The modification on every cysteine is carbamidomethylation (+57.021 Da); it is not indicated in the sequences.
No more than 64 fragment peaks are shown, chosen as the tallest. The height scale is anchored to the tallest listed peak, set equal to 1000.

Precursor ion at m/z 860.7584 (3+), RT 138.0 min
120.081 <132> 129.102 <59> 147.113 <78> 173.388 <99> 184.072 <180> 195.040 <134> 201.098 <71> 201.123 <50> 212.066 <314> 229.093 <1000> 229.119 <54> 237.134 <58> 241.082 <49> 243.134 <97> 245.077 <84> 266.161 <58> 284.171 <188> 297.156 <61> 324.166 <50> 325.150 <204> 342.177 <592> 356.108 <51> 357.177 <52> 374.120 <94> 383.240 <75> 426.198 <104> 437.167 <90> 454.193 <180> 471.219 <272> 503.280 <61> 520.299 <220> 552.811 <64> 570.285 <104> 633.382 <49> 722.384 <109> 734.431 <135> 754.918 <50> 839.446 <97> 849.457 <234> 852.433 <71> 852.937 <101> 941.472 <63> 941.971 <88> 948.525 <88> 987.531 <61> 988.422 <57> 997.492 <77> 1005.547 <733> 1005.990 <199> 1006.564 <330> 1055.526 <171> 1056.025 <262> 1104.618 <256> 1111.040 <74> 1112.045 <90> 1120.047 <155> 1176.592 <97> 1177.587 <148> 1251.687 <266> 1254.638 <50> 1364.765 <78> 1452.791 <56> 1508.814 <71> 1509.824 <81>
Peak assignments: [(147.113, "y1"), (284.171, "y2"), (383.240, "y3"), (520.299, "y4"), (633.382, "y5"), (734.431, "y6"), (849.457, "y7"), (948.525, "y8"), (1005.547, "y9"), (503.280, "y9^2"), (1104.618, "y10"), (552.811, "y10^2"), (1251.687, "y11"), (1364.765, "y12"), (1508.814, "y14"), (754.918, "y14^2"), (941.472, "y17^2"), (1005.990, "y18^2"), (1055.526, "y19^2"), (1120.047, "y20^2"), (1176.592, "y21^2"), (229.093, "b2"), (342.177, "b3"), (471.219, "b4"), (570.285, "b5"), (129.102, "y1-H2O"), (266.161, "y2-H2O"), (987.531, "y9-H2O"), (1111.040, "y20-H2O^2"), (212.066, "b2-NH3"), (324.166, "b3-H2O"), (325.150, "b3-NH3"), (454.193, "b4-NH3"), (201.098, "a2"), (201.123, "int(SL)"), (229.119, "int(EV)"), (237.134, "int(HV)"), (243.134, "int(LE)"), (245.077, "int(ED)"), (356.108, "int(EDE-H2O)"), (357.177, "int(NLE)"), (374.120, "int(EDE)"), (120.081, "immonium F"), (941.971, "y17^2 iso1"), (1056.025, "y19^2 iso1"), (1509.824, "y14 iso1")]
Proposed sequence: NNLEVEDEEGSLFVGVDTIHVHK 0.99
PTMs: none; Monoisotopic mass: 2579.2504 Da; Precursor error: +1.2 ppm; Backbone bonds with an ion: 18 of 22; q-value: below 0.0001; Precursor neutral mass: 2579.253 Da

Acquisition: The sample: organism: human gut microbiota; material: fecal microbes (stool). The sample was digested using trypsin. Peptides were fragmented with HCD and the spectra were recorded on Orbitrap Fusion.